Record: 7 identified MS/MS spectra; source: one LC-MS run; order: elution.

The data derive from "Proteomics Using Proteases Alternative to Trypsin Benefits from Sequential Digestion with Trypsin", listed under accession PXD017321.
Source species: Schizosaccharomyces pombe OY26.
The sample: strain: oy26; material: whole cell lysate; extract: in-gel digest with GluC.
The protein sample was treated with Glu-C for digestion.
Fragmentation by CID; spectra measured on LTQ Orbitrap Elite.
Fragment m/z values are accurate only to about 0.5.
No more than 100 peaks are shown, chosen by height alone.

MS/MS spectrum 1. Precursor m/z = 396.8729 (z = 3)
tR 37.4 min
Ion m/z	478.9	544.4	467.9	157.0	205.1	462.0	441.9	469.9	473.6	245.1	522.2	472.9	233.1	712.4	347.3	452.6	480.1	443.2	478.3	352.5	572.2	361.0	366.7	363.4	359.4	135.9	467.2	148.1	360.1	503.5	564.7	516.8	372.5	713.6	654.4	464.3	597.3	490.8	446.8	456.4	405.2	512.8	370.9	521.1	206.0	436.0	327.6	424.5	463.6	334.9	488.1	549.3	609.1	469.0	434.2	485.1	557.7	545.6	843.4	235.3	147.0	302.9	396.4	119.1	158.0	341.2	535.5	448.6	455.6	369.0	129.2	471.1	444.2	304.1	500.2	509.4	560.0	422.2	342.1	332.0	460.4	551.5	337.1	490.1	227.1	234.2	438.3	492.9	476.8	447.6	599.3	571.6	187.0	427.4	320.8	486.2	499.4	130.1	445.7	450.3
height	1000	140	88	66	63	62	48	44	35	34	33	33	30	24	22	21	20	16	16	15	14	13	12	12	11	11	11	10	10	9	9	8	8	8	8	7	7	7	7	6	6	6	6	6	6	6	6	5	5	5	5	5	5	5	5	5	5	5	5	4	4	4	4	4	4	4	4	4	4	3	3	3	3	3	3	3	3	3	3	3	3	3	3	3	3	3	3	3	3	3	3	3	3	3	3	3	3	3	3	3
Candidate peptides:
1) TMARIQKDPE: 90%
Ion assignments: a2 205.1, b2 233.1, y2 245.1, y8-H2O++ 469.9, b8++ 472.9, y8++ 478.9, y9++ 544.4, y6-NH3 712.4, y6-NH3 isotope 713.6

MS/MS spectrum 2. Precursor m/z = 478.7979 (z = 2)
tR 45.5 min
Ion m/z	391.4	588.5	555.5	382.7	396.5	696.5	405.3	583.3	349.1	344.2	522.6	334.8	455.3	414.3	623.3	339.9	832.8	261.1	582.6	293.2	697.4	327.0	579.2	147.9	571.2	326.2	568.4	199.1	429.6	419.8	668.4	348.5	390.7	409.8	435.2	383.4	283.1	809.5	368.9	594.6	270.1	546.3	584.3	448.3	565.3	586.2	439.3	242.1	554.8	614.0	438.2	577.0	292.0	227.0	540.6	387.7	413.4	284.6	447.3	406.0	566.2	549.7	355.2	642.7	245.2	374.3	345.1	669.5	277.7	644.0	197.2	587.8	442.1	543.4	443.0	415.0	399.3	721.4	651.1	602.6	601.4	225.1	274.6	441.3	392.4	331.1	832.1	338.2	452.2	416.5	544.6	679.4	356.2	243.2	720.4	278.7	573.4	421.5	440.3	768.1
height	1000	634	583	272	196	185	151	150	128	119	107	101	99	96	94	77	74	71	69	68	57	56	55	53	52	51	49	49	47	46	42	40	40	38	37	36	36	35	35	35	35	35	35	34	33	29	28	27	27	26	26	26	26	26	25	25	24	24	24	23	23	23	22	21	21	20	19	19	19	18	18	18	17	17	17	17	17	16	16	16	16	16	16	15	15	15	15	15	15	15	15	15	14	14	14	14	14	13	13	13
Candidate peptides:
1) RLGKQLLE: 99%
Ion assignments: y1 147.9, a2 242.1, y2 261.1, b2 270.1, b3 327.0, y6++ 344.2, b7++ 405.3, b4-NH3 438.2, b4 455.3, b5-H2O 565.3, b5 583.3, b5 isotope 584.3, b6 696.5, b6 isotope 697.4, b7 809.5

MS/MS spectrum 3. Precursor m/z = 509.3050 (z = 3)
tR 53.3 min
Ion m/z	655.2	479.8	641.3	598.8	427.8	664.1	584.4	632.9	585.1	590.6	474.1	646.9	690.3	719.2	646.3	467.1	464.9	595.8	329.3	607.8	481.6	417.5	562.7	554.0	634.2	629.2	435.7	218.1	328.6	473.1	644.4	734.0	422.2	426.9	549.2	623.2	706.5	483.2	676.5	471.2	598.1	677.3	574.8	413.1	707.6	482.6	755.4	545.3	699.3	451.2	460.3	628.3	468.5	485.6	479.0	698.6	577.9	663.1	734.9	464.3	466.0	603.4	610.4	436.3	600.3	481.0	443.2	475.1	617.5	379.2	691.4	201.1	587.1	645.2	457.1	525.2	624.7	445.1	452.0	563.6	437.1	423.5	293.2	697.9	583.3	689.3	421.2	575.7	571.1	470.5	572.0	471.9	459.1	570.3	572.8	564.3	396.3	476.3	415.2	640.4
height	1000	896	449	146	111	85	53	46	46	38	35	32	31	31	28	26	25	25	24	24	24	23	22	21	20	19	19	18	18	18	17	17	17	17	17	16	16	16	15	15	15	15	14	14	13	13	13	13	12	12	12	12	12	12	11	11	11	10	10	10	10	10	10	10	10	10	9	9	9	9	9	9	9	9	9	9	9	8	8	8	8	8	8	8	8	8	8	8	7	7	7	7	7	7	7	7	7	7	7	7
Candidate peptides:
1) RYFPLRKYALKA: 99%
Ion assignments: b6++ 417.5, b3 467.1, b11+++ 479.8, b8++ 562.7, b9++ 598.8, b10++ 655.2, b11++ 719.2

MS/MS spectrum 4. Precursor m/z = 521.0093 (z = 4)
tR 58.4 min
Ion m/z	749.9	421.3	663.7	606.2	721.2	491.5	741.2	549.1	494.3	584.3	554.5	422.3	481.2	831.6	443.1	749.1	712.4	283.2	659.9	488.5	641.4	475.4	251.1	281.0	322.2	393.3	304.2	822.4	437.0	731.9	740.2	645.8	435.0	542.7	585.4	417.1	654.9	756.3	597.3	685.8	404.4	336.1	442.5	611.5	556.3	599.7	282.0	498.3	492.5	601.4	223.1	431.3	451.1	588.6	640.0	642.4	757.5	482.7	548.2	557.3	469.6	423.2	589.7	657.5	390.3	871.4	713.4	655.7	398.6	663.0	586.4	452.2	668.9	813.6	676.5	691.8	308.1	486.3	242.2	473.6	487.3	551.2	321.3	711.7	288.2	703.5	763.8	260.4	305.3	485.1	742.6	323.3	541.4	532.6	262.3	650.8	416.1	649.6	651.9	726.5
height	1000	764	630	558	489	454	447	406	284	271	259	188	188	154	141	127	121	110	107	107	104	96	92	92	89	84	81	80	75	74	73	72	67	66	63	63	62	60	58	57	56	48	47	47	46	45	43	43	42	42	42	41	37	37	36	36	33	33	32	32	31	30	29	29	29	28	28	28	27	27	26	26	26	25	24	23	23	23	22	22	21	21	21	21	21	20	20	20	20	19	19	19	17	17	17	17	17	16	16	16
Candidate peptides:
1) HIAVYGDDNDLRLTGRHE: 99%
Ion assignments: b2 251.1, b3-H2O 304.2, b3 322.2, a4 393.3, b4 421.3, b4 isotope 422.3, y12+++ or y4-NH3 481.2, y8++ 491.5, y4 498.3, y9++ 549.1, y14+++ 554.5, b5 584.3, b5 isotope 585.4, y10++ 606.2, b6 641.4, b6 isotope 642.4, y11++ 663.7, y6 712.4, y6 isotope 713.4, y12++ 721.2, b7 756.3, b7 isotope 757.5, y14-NH3++ or y14-H2O++ 822.4, b8 871.4

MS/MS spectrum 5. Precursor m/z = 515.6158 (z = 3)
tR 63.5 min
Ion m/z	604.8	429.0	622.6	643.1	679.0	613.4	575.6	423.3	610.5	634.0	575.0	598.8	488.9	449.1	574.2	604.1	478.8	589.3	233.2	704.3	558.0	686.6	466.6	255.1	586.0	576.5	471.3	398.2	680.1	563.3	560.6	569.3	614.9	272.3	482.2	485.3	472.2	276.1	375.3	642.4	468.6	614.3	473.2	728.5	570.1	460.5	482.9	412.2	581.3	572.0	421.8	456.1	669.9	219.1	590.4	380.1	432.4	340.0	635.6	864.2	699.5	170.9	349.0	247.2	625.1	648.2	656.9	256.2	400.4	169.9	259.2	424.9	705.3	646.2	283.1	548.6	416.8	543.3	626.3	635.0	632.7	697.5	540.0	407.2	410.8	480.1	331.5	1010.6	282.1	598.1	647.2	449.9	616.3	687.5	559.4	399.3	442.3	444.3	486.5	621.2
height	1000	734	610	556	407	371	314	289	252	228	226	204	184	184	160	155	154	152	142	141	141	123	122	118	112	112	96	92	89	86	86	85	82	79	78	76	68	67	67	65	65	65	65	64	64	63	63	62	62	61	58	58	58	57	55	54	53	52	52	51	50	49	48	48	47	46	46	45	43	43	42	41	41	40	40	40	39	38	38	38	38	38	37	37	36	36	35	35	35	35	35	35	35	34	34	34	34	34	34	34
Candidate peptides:
1) FLHSDKIDTIVKE: 99%
Ion assignments: a2 233.2, y2 276.1, y3 375.3, b3 398.2, b3 isotope 399.3, y11+++ 429.0, y12+++ or b12+++ 466.6, y4-NH3 471.3, b8++ 478.8, b4 485.3, y10++ 574.2, b10++ 586.0, y5 589.3, y5 isotope 590.4, y11-H2O++ 634.0, y11++ 643.1, y6 704.3, y6 isotope 705.3, b6 728.5

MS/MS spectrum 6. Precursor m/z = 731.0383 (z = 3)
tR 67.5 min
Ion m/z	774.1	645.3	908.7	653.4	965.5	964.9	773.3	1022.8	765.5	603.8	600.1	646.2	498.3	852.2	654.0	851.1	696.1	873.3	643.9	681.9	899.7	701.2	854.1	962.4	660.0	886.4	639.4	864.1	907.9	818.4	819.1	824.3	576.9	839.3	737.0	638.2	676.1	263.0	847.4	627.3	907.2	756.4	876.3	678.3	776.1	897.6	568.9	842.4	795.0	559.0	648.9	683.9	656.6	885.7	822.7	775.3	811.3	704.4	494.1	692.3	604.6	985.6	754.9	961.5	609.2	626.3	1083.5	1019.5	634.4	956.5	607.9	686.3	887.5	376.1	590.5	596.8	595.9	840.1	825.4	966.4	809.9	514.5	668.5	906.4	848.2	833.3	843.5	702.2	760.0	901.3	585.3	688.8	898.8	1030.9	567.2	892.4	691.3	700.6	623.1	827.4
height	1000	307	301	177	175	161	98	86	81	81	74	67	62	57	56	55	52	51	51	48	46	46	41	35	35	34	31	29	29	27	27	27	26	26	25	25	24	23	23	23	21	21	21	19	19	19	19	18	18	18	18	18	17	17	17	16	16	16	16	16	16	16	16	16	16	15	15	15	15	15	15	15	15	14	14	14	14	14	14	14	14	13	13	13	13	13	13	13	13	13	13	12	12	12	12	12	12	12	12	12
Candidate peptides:
1) KAAEPGNHSVSGAVIQPTALDE: 99%
Ion assignments: y2 263.0, b13++ 603.8, y6-H2O 627.3, y6 645.3, y6 isotope 646.2, b14++ 653.4, y7-NH3 756.4, y7 773.3, b16++ 774.1, y8 886.4, y8 isotope 887.5, b19++ 908.7, b20++ 964.9, b21++ 1022.8

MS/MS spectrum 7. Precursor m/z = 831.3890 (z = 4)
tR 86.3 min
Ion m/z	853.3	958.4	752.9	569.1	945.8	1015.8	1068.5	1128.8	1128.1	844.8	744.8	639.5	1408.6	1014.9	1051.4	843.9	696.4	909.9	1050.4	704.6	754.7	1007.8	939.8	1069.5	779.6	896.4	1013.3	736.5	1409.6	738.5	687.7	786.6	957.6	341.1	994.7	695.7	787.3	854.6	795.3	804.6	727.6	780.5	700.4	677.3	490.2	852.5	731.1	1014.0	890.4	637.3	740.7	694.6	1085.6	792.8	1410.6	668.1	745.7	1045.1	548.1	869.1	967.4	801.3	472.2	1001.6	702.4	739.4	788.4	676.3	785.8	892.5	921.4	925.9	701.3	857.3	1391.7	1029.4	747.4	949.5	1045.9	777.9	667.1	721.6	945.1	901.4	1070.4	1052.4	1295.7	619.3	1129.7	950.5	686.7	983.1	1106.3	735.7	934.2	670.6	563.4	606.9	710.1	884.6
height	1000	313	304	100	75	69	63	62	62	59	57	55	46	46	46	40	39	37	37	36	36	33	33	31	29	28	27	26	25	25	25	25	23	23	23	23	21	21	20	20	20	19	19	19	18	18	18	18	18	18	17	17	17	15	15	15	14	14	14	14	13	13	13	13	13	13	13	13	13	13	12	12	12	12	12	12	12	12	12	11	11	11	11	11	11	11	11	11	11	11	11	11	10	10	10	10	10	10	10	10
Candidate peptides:
1) TALGFFTDNTPENPLPTSYQVHSHSM(+15.99)KASE: 98%
Ion assignments: y15+++ 569.1, b7 738.5, b7 isotope 739.4, b8 or y15++ 853.3, y17++ 958.4, y18++ 1014.9, b10-H2O 1050.4, b10-NH3 1051.4, b10-NH3 isotope 1052.4, b10 1068.5, b10 isotope 1069.5, y20++ 1128.1, b13 1408.6, b13 isotope 1409.6